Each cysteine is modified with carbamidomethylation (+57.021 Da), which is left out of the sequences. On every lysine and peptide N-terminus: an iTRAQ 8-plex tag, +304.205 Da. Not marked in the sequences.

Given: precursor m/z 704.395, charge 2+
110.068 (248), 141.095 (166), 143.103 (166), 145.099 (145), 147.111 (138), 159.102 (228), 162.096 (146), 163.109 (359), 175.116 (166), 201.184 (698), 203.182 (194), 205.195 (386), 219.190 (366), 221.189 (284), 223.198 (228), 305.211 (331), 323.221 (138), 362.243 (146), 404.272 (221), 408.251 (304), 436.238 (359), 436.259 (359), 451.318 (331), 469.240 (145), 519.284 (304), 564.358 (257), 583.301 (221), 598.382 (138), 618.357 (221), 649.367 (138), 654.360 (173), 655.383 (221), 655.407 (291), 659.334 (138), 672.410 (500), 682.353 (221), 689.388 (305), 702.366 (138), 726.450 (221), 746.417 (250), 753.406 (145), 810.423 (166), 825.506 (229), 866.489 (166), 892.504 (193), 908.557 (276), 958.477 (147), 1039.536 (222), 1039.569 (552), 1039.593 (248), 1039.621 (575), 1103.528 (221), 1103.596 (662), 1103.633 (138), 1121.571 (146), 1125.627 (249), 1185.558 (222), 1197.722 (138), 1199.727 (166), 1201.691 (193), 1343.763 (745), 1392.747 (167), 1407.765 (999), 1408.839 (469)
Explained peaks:
- cleaved tag, 305.21
- a1, 408.25
- b1, 436.26
- y1, 451.32
- y2, 598.38
- b3-CH4SO, 618.36
- a3, 654.36
- y3, 655.41
- b3, 682.35
- y4, 726.45
- b5-CH4SO, 746.42
- b4, 753.41
- b5, 810.42
- y5, 825.51
Proposed peptide: MM(ox)VAGFK
Confidence: 85%
Other contenders: another sequence or form (15%)
Molecular formula: C49[13C]14H106N14[15N]2O15S2; Theoretical neutral mass: 1406.7875 Da; Share of listed intensity explained: 19%; Backbone bonds with an ion: 6 of 6; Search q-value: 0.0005; Protein's organism: Felis catus

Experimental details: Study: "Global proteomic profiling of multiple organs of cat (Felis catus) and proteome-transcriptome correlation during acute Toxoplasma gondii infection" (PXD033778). The sample is from Felis catus. Recorded for this sample: time: 7 days post-infection. Cleaved with trypsin. Note that the instrument was TripleTOF 5600.